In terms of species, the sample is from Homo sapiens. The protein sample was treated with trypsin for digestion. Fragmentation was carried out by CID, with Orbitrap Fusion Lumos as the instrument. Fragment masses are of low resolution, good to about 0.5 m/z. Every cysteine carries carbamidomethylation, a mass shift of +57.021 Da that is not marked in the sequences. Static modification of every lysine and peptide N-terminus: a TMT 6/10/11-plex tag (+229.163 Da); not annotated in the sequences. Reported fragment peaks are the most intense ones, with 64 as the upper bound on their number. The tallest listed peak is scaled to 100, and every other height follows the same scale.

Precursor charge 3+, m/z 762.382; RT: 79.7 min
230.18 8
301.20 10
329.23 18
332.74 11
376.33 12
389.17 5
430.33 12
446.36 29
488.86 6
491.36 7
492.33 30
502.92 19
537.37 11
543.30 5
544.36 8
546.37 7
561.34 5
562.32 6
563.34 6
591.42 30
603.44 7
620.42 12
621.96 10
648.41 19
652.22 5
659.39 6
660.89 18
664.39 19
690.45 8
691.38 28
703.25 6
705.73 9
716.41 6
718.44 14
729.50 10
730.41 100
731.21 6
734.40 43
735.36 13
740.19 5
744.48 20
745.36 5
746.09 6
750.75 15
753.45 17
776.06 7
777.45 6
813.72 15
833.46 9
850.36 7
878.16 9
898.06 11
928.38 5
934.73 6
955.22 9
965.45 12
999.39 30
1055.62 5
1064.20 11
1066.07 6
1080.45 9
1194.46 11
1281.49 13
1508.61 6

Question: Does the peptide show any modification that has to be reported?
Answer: No.

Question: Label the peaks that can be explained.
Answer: 376.33 y1 +K, 491.36 y2 +D, 620.42 y3 +E, 735.36 y4 +D, 850.36 y5 +D, 965.45 y6 +D, 1080.45 y7 +D, 1194.46 y8 +N, 1281.49 y9 +S, 1508.61 y11 +NL, 928.38 y14^2+ +PHI, 430.33 b2 +SI, 664.39 b4 +PH, 332.74 b4^2+, 777.45 b5 +I, 389.17 b5^2+, 446.36 b6^2+ +N, 502.92 b7^2+ +L, 546.37 b8^2+ +S, 660.89 b10^2+ +ND, 718.44 b11^2+ +D, 776.06 b12^2+ +D, 833.46 b13^2+ +D, 898.06 b14^2+ +E, 746.09 y11-H2O^2+, 537.37 b8-H2O^2+

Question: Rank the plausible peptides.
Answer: SIPHINLSNDDDDEDK
Confidence: 99%

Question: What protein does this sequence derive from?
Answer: Lymphokine-activated killer T-cell-originated protein kinase (PBK, Q96KB5), residues 244 to 259.

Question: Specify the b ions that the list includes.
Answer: b2, b4, b5, b6, b7, b8, b10, b11, b12, b13 and b14.

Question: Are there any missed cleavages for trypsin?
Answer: There are none.